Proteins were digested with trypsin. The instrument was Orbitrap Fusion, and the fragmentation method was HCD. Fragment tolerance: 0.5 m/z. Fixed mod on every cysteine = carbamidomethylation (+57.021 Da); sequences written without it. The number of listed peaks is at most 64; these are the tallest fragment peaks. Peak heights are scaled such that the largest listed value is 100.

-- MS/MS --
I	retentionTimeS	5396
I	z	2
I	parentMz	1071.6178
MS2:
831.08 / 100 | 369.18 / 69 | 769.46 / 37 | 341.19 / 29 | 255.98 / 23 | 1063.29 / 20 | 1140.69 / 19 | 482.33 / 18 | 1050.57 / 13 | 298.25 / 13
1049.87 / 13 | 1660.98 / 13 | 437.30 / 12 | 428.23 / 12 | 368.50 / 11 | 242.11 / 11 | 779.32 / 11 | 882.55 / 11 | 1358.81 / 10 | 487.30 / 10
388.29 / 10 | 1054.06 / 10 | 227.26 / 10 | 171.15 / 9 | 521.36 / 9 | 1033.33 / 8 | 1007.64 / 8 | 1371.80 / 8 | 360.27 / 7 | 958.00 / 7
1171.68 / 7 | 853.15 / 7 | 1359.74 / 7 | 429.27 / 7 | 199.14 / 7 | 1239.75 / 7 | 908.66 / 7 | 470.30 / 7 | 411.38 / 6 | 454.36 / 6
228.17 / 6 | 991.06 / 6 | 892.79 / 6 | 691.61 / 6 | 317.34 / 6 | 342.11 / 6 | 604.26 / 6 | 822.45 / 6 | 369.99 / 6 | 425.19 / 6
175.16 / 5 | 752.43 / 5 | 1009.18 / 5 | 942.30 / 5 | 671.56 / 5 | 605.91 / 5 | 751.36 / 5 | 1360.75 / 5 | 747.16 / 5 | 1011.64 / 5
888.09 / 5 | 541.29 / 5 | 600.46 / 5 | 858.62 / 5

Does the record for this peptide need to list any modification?
None.

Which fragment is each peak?
175.16 -> y1 | 360.27 -> y4 | 769.46 -> y8 | 882.55 -> y9 | 1011.64 -> y10 | 1140.69 -> y11 | 1239.75 -> y12 | 1660.98 -> y17 | 831.08 -> y17++ | 227.26 -> b2 | 298.25 -> b3 | 369.18 -> b4 | 482.33 -> b5 | 470.30 -> y5-H2O | 541.29 -> y6-H2O | 751.36 -> y8-H2O | 752.43 -> y8-NH3 | 199.14 -> a2 | 341.19 -> a4 | 454.36 -> a5 | 369.99 -> b4 13C

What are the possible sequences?
ILAAIPGPVAVEEIPIAQGAGR [very high]